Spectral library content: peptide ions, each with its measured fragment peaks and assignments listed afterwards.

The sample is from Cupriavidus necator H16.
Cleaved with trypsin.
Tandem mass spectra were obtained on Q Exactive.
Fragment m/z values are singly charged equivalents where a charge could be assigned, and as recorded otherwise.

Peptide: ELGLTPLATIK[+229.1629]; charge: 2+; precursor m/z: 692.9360
230.171=100 cleaved tag;376.277=89 y1+;871.583=81 y6+;661.446=45 y4+;590.409=38 y3+;
183.150=37;215.140=35 a2+;225.125=31 b2-H2O+;489.362=31 y2+;743.452=30;
254.151=28;211.145=27;120.082=26;143.119=26;110.072=23;
175.120=22;300.157=22 b3+;272.162=19 a3+;197.130=17;136.077=17;
725.441=16;171.114=15;282.182=15 internal-PLA;345.199=15;372.247=14;
147.114=14;365.220=14;343.253=13;485.331=13;774.532=13 y5+;
173.151=13;972.631=12 y7+;901.559=11;243.099=11;301.209=11;
642.403=11;243.135=11 b2+;367.236=10;168.078=10;172.061=9;
432.252=9;546.383=9;496.278=9 b5-H2O+;273.214=9;282.146=9 b3-H2O+;
890.521=9;186.154=9;383.231=9 internal-TPLA;628.372=8;102.056=8 a1+;
158.093=7;187.145=7;101.072=7;1383.877=7;529.321=7;
315.261=7;699.413=6;383.194=6;167.094=6;385.246=6 a4+;
159.092=6;199.109=6;359.215=6;1044.540=6;710.358=6;
169.098=6;187.072=5;231.099=5;1024.626=5;213.088=5;
248.182=5;312.193=5 internal-LTP;115.087=5;411.751=5;141.103=5;
367.271=5;1229.746=5;953.589=5;159.077=5;183.089=5;
169.135=5;141.067=4;617.421=4;112.088=4;181.098=4;
186.088=4;1043.666=4;853.572=4 y6-H2O+;643.440=4 y4-H2O+;1360.730=4;
1920.073=4;198.088=4;1119.718=4;216.099=4;472.300=4;
189.125=3;413.240=3 b4+;104.054=3;157.135=3;116.072=3
Assignment confidence: 99%

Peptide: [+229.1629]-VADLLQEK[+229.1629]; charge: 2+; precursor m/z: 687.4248
1373.844=100 precursor+;230.171=55 cleaved tag;1218.726=41;515.304=25 b3+;376.277=18 y1+;
329.240=12 b1+;859.545=11 y5+;628.389=10 b4+;1045.612=10 y7+;301.245=9 a1+;
143.119=8;173.150=8;633.378=8 y3+;120.081=7;505.320=7 y2+;
741.472=6 b5+;746.463=6 y4+;256.203=6;400.277=6 b2+;301.209=5;
869.530=5 b6+;974.574=5 y6+;175.120=5;136.076=5;1355.822=5;
186.154=4;159.093=4;110.072=4;1144.682=4;433.299=4;
1201.699=4;998.575=4 b7+;183.150=3;1017.526=3;273.213=3;
1189.549=3;447.315=3;101.072=3 imm(Q);158.093=3;141.103=2;
615.404=2;671.387=2;211.145=2;102.056=2 imm(E);414.293=2;
471.315=2;600.390=2 a4+;653.384=2;169.098=2;227.103=2;
300.157=2 internal-ADL;229.119=2;372.282=2 a2+;201.124=2;188.160=1;
386.262=1;171.114=1;584.399=1;1016.581=1;199.109=1;
758.498=1;841.535=1 y5-H2O+;284.198=1;104.054=1;155.127=1;
676.386=1;616.351=1 y3-NH3+;197.129=1;514.296=1;1089.565=1;
243.135=1;156.124=1;330.272=1;112.088=1;447.755=1;
713.479=1 a5+;229.168=1;635.374=1;843.446=1;540.341=1
Assignment confidence: 99%

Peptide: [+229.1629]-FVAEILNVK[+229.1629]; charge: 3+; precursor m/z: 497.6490
676.389=100 b4+;376.277=57 y1+;589.389=35 y3+;230.171=30 cleaved tag;547.346=30 b3+;
789.472=27 b5+;475.346=21 y2+;476.310=20 b2+;377.241=15 b1+;648.394=15 a4+;
572.362=12 y3-NH3+;120.082=10 imm(F);1257.664=9;1157.592=8;702.473=7 y4+;
102.056=7 imm(E);600.360=6;433.299=6;1058.525=5;175.120=5;
685.447=5 y4-NH3+;186.125=5;761.477=5 a5+;349.246=4 a1+;228.136=4 internal-LN;
136.076=4;448.313=4 a2+;173.151=4;485.331=3;902.557=3 b6+;
343.256=3;110.072=3;197.130=2;675.386=2;771.463=2 b5-H2O+;
186.154=2;585.383=2;519.352=2 a3+;199.181=2;794.479=2;
159.092=2;333.875=2;141.103=2;1185.603=2;201.125=2;
183.114=1;229.156=1;278.172=1;250.192=1;359.249=1 y1-NH3+;
743.464=1;112.088=1;456.341=1;143.119=1;211.109=1;
152.071=1;340.228=1;375.275=1;488.283=1;243.170=1;
201.088=1 internal-AE;490.257=1;1414.705=1;315.261=1;793.380=1;
280.657=1;313.245=1;722.342=1;317.205=1;101.072=1
Assignment confidence: 99%

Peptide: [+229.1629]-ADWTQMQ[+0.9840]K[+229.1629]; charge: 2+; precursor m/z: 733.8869
1466.774=100 precursor+;230.172=67 cleaved tag;1311.655=47;416.236=39 b2+;376.278=24 y1+;
175.120=12;1051.548=10 y6+;831.423=9 b5+;865.468=9 y5+;505.320=9 y2+;
173.151=8;301.209=8 b1+;273.214=8 a1+;636.361=7 y3+;186.154=7;
602.316=7 b3+;703.364=6 b4+;343.253=6;962.465=5 b6+;1091.503=5 b7+;
200.141=5;764.420=5 y4+;1166.574=5 y7+;136.077=4;120.082=4;
110.072=4;899.499=4;101.072=4 imm(Q);1294.630=4;359.215=4;
1422.753=3;501.289=3;1352.748=3;1237.618=3;1109.517=3;
158.093=3;1449.753=3;472.297=3;724.887=3 precursor-H2O++;159.093=3 imm(W);
574.320=3 a3+;226.120=3;315.261=3;934.463=3 a6+;543.336=3;
159.114=2;112.088=2;687.390=2;803.428=2 a5+;156.124=2;
155.127=2;329.241=2;188.161=2;475.346=2;331.219=2;
675.365=2 a4+;747.393=2 y4-NH3+;659.331=2;1238.605=2;229.168=2;
896.430=2;143.119=2;530.354=2;169.098=2;177.104=2;
457.255=2;662.346=2;141.103=2;102.056=2;228.136=2;
183.089=2;155.119=2;116.072=2;1293.646=2;313.245=2;
487.311=1 y2-H2O+;176.161=1;1193.642=1;287.196=1;697.673=1;
115.088=1;1267.633=1;685.351=1 b4-H2O+;1474.757=1;167.094=1;
197.130=1;332.191=1;169.135=1;175.158=1;230.115=1;
213.089=1;915.475=1;433.300=1;1008.511=1;201.125=1;
386.263=1;113.072=1;301.245=1;318.236=1;444.304=1
Assignment confidence: 99%

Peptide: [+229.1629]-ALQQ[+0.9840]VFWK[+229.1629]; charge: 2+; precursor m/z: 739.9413
1478.885=100 precursor+;230.172=83 cleaved tag;376.278=45 y1+;1323.763=39;301.209=29 b1+;
671.394=26 b4+;175.120=23;120.082=22 imm(F);110.072=21;770.463=20 b5+;
709.426=19 y3+;414.293=17 b2+;562.357=17 y2+;917.531=15 b6+;136.077=15;
177.103=15;707.348=15;273.214=14 a1+;542.353=13 b3+;1059.548=13;
1070.577=13;167.094=12;173.151=12;186.154=10;808.494=10 y4+;
566.297=10;548.363=9;1042.539=8;169.134=8;806.419=8;
333.202=8;448.255=8;636.313=7;159.093=7 imm(W);112.088=7;
1065.597=7 y6+;643.399=6 a4+;457.260=6;937.538=6 y5+;1178.682=6 y7+;
101.072=6 imm(Q);874.461=6;158.093=6;304.691=5;477.326=5;
386.299=5 a2+;647.431=5;197.130=5;742.471=5 a5+;143.119=5;
132.082=5;452.191=5;812.469=5;324.173=5;102.056=4;
155.127=4;343.255=4;784.467=4;776.473=4;266.126=4;
489.360=4;803.424=4;471.316=4;115.088=4;183.150=4;
565.275=4;789.400=4;1249.717=4;1126.558=4;169.098=4;
116.072=4;201.125=3;514.356=3 a3+;229.120=3;229.168=3;
919.512=3;432.754=3;258.110=3;552.300=3;141.103=3;
357.178=3 internal-QQ[+0.9840]V;475.347=3;185.166=3;155.083=3;254.148=3;
489.773=3;187.072=3;211.145=3;508.766=3;704.414=3;
268.167=3;975.568=3;315.261=3;498.779=3;904.533=3;
104.054=3;226.120=3;433.301=3;435.247=2;186.089=2
Assignment confidence: 99%

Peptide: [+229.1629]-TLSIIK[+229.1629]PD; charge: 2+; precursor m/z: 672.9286
230.171=100 cleaved tag;1345.874=43;1114.768=40 b6+;444.304=29 b2+;343.256=25;
376.277=24;175.120=21;959.645=17;136.077=17;1190.742=16;
120.082=16;173.151=16;531.338=15 b3+;331.219=14 b1+;315.261=13;
143.119=12;644.420=12 b4+;973.435=12;365.195=11;110.072=11;
159.092=10;186.154=10;101.072=9;785.461=8;486.719=8;
295.159=8;757.506=8 b5+;1086.771=8 a6+;102.056=8;588.358=7 y3+;
168.078=7;639.332=7;1327.841=7;247.198=6;701.442=6 y4+;
159.114=6;386.261=5;363.180=5;626.408=5 b4-H2O+;183.089=5;
112.088=5;116.072=5;560.292=5;303.225=5 a1+;158.093=5;
442.325=5;187.072=5;176.161=4;557.349=4;215.140=4;
169.135=4;169.099=4;273.214=4;426.295=4 b2-H2O+;188.161=4;
286.136=4;774.527=4;171.114=4;345.200=4;167.094=4;
287.196=4;611.337=4;334.162=4;574.343=4;183.150=4;
155.082=4;530.398=4;301.209=4;242.152=4;473.331=4;
447.315=3;203.068=3;416.308=3 a2+;358.153=3;201.125=3;
259.086=3;475.784=3;197.130=3;199.109=3;401.281=3;
540.381=3;455.320=3;184.098=3;145.062=3;201.088=3;
231.099=3 y2+;200.104=3;475.282=3;115.087=3;159.077=3;
185.130=3;429.204=3;173.093=3;228.136=3;920.417=3;
175.157=3;217.083=3;144.077=3;617.310=3;187.109=3
Assignment confidence: 98%